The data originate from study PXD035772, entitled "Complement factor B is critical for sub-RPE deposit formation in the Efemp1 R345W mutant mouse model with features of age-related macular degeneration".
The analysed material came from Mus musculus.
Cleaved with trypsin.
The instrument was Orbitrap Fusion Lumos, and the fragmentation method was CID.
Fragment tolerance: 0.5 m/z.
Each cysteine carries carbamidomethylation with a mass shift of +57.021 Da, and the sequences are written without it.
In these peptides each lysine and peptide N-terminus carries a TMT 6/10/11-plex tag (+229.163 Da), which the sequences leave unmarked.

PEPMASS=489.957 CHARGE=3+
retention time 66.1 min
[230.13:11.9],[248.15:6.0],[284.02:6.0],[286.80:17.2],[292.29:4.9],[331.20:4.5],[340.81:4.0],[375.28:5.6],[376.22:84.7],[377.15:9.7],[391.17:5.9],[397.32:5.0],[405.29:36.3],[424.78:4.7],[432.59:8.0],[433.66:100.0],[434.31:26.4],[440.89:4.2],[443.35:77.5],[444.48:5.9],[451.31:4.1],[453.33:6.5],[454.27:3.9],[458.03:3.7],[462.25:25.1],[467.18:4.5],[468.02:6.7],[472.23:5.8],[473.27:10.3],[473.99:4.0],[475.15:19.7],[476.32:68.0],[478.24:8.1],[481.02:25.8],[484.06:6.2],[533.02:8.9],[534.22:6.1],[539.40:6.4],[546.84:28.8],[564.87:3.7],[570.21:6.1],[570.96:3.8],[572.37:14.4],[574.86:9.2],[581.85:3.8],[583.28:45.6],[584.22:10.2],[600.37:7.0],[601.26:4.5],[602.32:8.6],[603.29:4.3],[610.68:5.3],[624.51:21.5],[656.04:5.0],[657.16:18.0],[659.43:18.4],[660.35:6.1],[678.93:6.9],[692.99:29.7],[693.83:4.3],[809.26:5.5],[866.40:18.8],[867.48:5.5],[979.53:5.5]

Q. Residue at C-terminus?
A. That is lysine (K).

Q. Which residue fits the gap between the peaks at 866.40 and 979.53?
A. The difference is 113.13, which corresponds to leucine or isoleucine (L/I), residue mass 113.08.

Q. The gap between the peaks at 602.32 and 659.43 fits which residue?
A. The spacing of 57.11 matches glycine (G), whose residue mass is 57.02.

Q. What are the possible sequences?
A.
1) HTDPEGIIK [secure]

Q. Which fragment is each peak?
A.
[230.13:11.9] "?",[248.15:6.0] "?",[284.02:6.0] "?",[286.80:17.2] "?",[292.29:4.9] "?",[331.20:4.5] "?",[340.81:4.0] "b4^2+",[375.28:5.6] "?",[376.22:84.7] "y1",[377.15:9.7] "y1 iso1",[391.17:5.9] "?",[397.32:5.0] "?",[405.29:36.3] "b5^2+",[424.78:4.7] "?",[432.59:8.0] "?",[433.66:100.0] "b6^2+",[434.31:26.4] "?",[440.89:4.2] "?",[443.35:77.5] "y6^2+",[444.48:5.9] "?",[451.31:4.1] "?",[453.33:6.5] "?",[454.27:3.9] "?",[458.03:3.7] "?",[462.25:25.1] "?",[467.18:4.5] "?",[468.02:6.7] "?",[472.23:5.8] "?",[473.27:10.3] "?",[473.99:4.0] "?",[475.15:19.7] "?",[476.32:68.0] "?",[478.24:8.1] "?",[481.02:25.8] "?",[484.06:6.2] "?",[533.02:8.9] "?",[534.22:6.1] "?",[539.40:6.4] "?",[546.84:28.8] "b8^2+",[564.87:3.7] "?",[570.21:6.1] "?",[570.96:3.8] "?",[572.37:14.4] "?",[574.86:9.2] "?",[581.85:3.8] "?",[583.28:45.6] "b3",[584.22:10.2] "b3 iso1",[600.37:7.0] "?",[601.26:4.5] "?",[602.32:8.6] "y3",[603.29:4.3] "y3 iso1",[610.68:5.3] "?",[624.51:21.5] "?",[656.04:5.0] "?",[657.16:18.0] "?",[659.43:18.4] "y4",[660.35:6.1] "y4 iso1",[678.93:6.9] "?",[692.99:29.7] "?",[693.83:4.3] "?",[809.26:5.5] "?",[866.40:18.8] "b6",[867.48:5.5] "?",[979.53:5.5] "b7"

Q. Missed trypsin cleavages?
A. Zero.